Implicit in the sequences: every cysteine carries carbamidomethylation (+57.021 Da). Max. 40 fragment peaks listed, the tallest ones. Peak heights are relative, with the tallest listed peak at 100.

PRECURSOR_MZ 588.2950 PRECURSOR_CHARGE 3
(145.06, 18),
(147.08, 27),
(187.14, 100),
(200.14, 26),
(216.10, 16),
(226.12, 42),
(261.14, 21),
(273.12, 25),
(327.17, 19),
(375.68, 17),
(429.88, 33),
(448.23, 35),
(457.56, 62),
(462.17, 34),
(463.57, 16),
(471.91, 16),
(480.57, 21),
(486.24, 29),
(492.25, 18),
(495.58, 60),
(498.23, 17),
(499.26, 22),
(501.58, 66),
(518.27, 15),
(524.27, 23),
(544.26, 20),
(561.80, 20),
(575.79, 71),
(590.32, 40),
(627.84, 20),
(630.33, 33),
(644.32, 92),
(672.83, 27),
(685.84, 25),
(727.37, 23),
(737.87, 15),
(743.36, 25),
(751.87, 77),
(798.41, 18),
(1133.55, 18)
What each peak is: 644.32 b10++ | 751.87 b12++ | 575.79 b9++ | 200.14 a2 | 743.36 b12-NH3++ | 685.84 b11-H2O++ | 499.26 b4 | 261.14 y2 | 1133.55 b9-NH3
Putative IDs:
  NLRDNYRFAHTNIE (prob. 0.90)
Calculated mass: 1761.8547 Da
Matched intensity: 29%
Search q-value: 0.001
From protein: Protein disulfide-isomerase A3 (Pdia3, P27773)
Species: Mus musculus
Stretches of unproven order: N1-D4, N5-A9, T11-N12, I13-E14

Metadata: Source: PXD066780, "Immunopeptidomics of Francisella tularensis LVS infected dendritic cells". Peptides analyzed as is, no protease digest. Analysis was carried out on Q Exactive.